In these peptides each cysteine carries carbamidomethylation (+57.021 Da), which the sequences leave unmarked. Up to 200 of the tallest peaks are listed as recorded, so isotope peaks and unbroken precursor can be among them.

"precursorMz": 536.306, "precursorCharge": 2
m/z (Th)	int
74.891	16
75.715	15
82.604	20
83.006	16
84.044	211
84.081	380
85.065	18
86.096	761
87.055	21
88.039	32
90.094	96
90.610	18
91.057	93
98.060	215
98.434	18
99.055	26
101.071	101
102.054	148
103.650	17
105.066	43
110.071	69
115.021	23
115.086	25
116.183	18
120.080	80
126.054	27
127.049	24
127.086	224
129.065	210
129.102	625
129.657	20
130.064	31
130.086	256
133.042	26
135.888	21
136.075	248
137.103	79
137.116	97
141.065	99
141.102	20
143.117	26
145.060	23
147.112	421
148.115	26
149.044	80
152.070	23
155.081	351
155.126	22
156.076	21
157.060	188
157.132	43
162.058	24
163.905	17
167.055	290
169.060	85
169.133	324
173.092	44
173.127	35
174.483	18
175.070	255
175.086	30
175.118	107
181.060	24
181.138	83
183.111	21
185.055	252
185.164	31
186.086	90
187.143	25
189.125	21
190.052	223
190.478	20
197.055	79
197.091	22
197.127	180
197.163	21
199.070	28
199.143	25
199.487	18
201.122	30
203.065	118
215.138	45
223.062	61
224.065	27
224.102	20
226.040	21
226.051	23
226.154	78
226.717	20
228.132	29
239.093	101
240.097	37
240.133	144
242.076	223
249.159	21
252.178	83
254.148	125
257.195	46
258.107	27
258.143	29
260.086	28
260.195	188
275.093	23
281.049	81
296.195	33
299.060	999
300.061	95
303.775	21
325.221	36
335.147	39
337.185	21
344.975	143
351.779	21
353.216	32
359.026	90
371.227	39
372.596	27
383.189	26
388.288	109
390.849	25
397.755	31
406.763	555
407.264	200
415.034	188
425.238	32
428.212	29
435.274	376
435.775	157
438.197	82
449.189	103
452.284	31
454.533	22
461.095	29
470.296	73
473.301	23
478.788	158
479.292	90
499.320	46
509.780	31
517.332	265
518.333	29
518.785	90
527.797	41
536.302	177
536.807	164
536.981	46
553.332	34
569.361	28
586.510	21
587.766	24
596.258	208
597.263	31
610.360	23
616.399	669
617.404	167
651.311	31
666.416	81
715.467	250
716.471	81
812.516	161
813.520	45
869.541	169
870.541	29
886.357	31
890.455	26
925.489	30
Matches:
1. N[Deamidated]SGPVVEKLK	secure
PTMs: deamidation on N1
Molecular formula: C47H82N12O16
Explained intensity: 50%
Backbone bonds with an ion: 9 of 9
Taxon: Homo sapiens
Observed mass: 1070.597 Da
Residues whose order the peaks leave open: none
Labelled peaks: 84.044 (imm E-H2O); 84.081 (imm K-NH3); 86.096 (imm L/I); 88.039 (a1); 102.054 (imm E); 129.102 (y1-H2O); 130.086 (y1-NH3); 147.112 (y1); 148.115 (y1 isotope); 175.070 (a2); 185.055 (b2-H2O); 203.065 (b2); 242.076 (b3-H2O); 254.148 (int(GPV)); 260.086 (b3); 260.195 (y2); 296.195 (int(PVV)); 353.216 (int(GPVV)); 371.227 (int(EKL)); 388.288 (y3); 397.755 (y7-H2O^2); 406.763 (y7^2); 407.264 (y7^2 isotope); 425.238 (int(PVVE)); 435.274 (y8^2); 435.775 (y8^2 isotope); 438.197 (b5-H2O); 470.296 (int(VEKL)); 478.788 (y9^2); 479.292 (y9^2 isotope); 499.320 (y4-H2O); 517.332 (y4); 518.333 (y4 isotope); 536.302 (precursor^2); 536.807 (precursor^2 isotope); 553.332 (int(PVVEK)); 616.399 (y5); 617.404 (y5 isotope); 666.416 (int(PVVEKL)); 715.467 (y6); 716.471 (y6 isotope); 812.516 (y7); 813.520 (y7 isotope); 869.541 (y8); 870.541 (y8 isotope); 925.489 (b9)

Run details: organism=Homo sapiens. Recorded for this sample: strain: MDA-MB-231; material: conditioned medium (secretome); method: SILAC, Q Exactive. Digestion was done with trypsin. The spectra were recorded with HCD fragmentation.